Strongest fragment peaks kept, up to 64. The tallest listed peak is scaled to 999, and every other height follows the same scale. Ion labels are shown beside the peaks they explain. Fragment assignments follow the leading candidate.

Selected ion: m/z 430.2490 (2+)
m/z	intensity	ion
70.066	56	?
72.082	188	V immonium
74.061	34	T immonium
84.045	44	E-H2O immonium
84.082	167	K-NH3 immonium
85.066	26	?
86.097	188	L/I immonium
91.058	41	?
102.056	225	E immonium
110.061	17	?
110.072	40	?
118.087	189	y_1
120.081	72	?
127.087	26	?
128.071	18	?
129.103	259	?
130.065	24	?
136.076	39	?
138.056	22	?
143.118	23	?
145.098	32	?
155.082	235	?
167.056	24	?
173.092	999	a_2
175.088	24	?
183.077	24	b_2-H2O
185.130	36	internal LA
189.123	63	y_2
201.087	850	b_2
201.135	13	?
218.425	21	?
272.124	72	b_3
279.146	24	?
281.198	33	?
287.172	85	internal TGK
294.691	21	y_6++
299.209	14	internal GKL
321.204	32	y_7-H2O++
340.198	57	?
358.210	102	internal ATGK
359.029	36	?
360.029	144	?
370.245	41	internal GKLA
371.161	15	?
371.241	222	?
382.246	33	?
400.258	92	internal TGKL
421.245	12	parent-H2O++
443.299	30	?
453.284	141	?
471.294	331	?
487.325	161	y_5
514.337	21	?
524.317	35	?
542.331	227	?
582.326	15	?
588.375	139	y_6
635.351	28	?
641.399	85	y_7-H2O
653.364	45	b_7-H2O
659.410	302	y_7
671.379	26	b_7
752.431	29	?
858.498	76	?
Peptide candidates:
1. AEATGKLAV: 99%
PTMs: none; Elemental formula: C37H66N10O13; Theoretical neutral mass: 858.4811 Da; Precursor error: +2.7 ppm; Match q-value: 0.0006; Protein's organism: Homo sapiens; Precursor neutral mass: 858.483 Da

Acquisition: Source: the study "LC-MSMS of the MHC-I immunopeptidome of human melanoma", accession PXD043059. Sample: Homo sapiens. Sample conditions: extract: MHC class I immunoprecipitated peptides. Protease treatment was omitted before the peptides were measured. Spectrometer: orbitrap.